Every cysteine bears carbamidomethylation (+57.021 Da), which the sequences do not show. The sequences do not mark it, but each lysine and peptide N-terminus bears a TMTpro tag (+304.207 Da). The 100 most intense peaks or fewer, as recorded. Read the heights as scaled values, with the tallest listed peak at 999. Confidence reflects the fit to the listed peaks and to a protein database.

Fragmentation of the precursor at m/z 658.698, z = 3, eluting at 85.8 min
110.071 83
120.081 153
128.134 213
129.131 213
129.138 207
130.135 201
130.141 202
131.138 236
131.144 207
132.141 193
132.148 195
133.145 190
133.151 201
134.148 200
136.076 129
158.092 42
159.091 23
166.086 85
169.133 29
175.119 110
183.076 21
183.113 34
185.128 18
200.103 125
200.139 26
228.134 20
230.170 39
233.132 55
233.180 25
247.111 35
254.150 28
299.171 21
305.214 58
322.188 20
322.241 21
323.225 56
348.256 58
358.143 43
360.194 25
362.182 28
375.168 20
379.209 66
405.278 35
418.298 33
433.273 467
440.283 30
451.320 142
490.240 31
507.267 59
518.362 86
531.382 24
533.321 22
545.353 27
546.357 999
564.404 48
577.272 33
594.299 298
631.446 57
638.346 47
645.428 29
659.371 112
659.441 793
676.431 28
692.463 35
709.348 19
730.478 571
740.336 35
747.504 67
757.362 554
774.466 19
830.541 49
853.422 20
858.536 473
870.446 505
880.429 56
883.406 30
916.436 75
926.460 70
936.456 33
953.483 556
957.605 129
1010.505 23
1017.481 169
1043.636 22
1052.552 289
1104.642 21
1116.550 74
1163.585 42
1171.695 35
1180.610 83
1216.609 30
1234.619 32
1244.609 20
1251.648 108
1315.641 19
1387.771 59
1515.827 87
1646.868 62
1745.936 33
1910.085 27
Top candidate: QLIAQVM[+15.9949]LYSQGFR 99%
Molecular formula: C83[13C]7H145N21[15N]2O24S; Monoisotopic mass: 1973.0729 Da; Bond coverage: 13 of 13; Order taken from the database: none
Peak annotations:
immonium F 120.081
reporter 128.134
reporter 129.131
reporter 129.138
reporter 130.135
reporter 130.141
reporter 131.138
reporter 131.144
reporter 132.141
reporter 132.148
reporter 133.145
reporter 133.151
reporter 134.148
immonium Y 136.076
y1-NH3 158.092
y1 175.119
int(IA) 185.128
int(AQ) 200.103
int(QV-CO) 200.139
int(QV) 228.134
int(VM[+15.9949]) 247.111
int(AQV) 299.171
whole tag 305.214
y2 322.188
int(VM[+15.9949]L) 360.194
y3-NH3 362.182
int(QVM[+15.9949]) 375.168
y3 379.209
a1 405.278
b1 433.273
y4-NH3 490.240
y4 507.267
a2 518.362
b2 546.357
y5-NH3 577.272
y5 594.299
a3 631.446
b4 730.478
y6-NH3 740.336
y6 757.362
a5 830.541
y7-NH3 853.422
b5 858.536
y7 870.446
y8-CH4SO 953.483
b6 957.605
y8 1017.481
y9-CH4SO 1052.552
b7 1104.642
y9 1116.550
y10-CH4SO 1180.610
y10 1244.609
y11-CH4SO 1251.648
y11 1315.641

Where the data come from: The biological material was derived from Rattus norvegicus. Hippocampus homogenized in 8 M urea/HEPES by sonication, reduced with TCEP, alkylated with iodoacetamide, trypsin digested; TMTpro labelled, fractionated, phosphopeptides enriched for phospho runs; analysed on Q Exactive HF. Recorded for this sample: material: hippocampus; time: aged (70 weeks old at start); tmt mix: ethanol gavage and water gavage rats; fraction: 21. The proteins underwent trypsin digestion. Measured on Q Exactive HF.